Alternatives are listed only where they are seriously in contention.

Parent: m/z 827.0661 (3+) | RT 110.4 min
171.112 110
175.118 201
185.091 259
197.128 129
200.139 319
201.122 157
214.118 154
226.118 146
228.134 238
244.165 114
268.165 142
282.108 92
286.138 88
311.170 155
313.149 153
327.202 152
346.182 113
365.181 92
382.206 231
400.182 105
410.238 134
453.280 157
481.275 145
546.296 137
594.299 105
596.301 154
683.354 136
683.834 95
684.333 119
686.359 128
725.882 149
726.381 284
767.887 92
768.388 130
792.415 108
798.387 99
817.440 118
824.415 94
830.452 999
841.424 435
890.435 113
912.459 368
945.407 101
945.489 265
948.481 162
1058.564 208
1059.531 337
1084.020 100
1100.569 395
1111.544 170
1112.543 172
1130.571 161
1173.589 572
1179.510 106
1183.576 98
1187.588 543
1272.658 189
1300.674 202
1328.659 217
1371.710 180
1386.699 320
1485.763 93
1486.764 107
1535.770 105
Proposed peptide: SPQSSSEELYALGAFAGTHTVNGR, 99%
Modified residues: none
Chemical formula: C106H163N31O38
Mass error: -0.4 ppm
Explained intensity: 35%
Measured neutral mass: 2478.176 Da
Residues the ladder does not order: S1-P2, S5-L9, G17-T18, T20-V21, N22-G23
Fragment annotation: 175.118 is y1+ | 185.091 is b2+ | 313.149 is b3+ | 346.182 is y3+ | 400.182 is b4+ | 546.296 is y5+ | 594.299 is y12++ | 683.354 is y6+ | 686.359 is y14++ | 767.887 is y15++ | 768.388 is y15++ iso1 | 841.424 is y8+ | 912.459 is y9+ | 945.407 is b9+ | 1059.531 is y10+ | 1084.020 is y21++ | 1112.543 is y11-H2O+ | 1130.571 is y11+ | 1179.510 is b11+ | 1187.588 is y12+ | 1300.674 is y13+ | 1371.710 is y14+

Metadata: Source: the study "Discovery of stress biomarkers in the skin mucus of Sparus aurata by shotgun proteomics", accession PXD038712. The sample was taken from Sparus aurata. The sample: material: skin mucus; treatment: hypoxia. Cleaved with trypsin. Mass spectrometer used: Q Exactive.